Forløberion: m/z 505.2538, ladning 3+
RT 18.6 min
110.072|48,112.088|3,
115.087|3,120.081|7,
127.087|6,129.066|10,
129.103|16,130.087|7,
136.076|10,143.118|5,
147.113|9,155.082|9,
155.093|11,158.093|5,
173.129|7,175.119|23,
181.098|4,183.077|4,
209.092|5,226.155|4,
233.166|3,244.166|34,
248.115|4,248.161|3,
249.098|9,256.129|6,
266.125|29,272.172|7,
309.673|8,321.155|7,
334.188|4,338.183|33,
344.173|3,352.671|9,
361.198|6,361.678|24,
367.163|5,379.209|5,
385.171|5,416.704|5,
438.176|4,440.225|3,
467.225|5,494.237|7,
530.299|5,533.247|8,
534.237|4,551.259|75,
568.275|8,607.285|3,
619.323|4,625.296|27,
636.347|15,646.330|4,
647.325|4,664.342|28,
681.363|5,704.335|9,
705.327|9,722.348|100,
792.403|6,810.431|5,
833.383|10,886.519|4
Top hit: HQLDGLQPGTEYR (prob. 0.99)
Mods: none
Theoretical neutral mass: 1512.7321 Da
Explained intensity: 74%
Cleavages seen: 11 of 12
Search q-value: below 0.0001
Organism: Mus musculus
Neutral mass: 1512.740 Da
Order not shown by the fragments: H1-Q2
Annotation:
110.072|48 = imm H,112.088|3 = imm R-17,
115.087|3 = none,120.081|7 = none,
127.087|6 = internal-PG-28,129.066|10 = none,
129.103|16 = none,130.087|7 = none,
136.076|10 = imm Y,143.118|5 = none,
147.113|9 = none,155.082|9 = internal-PG,
155.093|11 = none,158.093|5 = y1-17,
173.129|7 = none,175.119|23 = y1,
181.098|4 = none,183.077|4 = none,
209.092|5 = none,226.155|4 = none,
233.166|3 = none,244.166|34 = none,
248.115|4 = b2-18,248.161|3 = none,
249.098|9 = b2-17,256.129|6 = internal-PGT,
266.125|29 = b2,272.172|7 = none,
309.673|8 = none,321.155|7 = y2-17,
334.188|4 = none,338.183|33 = y2,
344.173|3 = none,352.671|9 = y6-18^2,
361.198|6 = b3-18,361.678|24 = y6^2,
367.163|5 = none,379.209|5 = b3,
385.171|5 = internal-PGTE,416.704|5 = y7-18^2,
438.176|4 = none,440.225|3 = none,
467.225|5 = y3,494.237|7 = b4,
530.299|5 = none,533.247|8 = b5-18,
534.237|4 = b5-17,551.259|75 = b5,
568.275|8 = y4,607.285|3 = y5-18,
619.323|4 = none,625.296|27 = y5,
636.347|15 = a6,646.330|4 = b6-18,
647.325|4 = none,664.342|28 = b6,
681.363|5 = none,704.335|9 = y6-18,
705.327|9 = y6-17,722.348|100 = y6,
792.403|6 = b7,810.431|5 = none,
833.383|10 = y7-17,886.519|4 = none

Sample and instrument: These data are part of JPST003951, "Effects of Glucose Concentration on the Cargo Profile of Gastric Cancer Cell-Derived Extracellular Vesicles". Sample species: Mus musculus. Sample conditions: strain: GAN-KP gastric cancer cells; material: extracellular vesicles from conditioned medium. The sample was digested using trypsin. Note that the instrument was Q Exactive.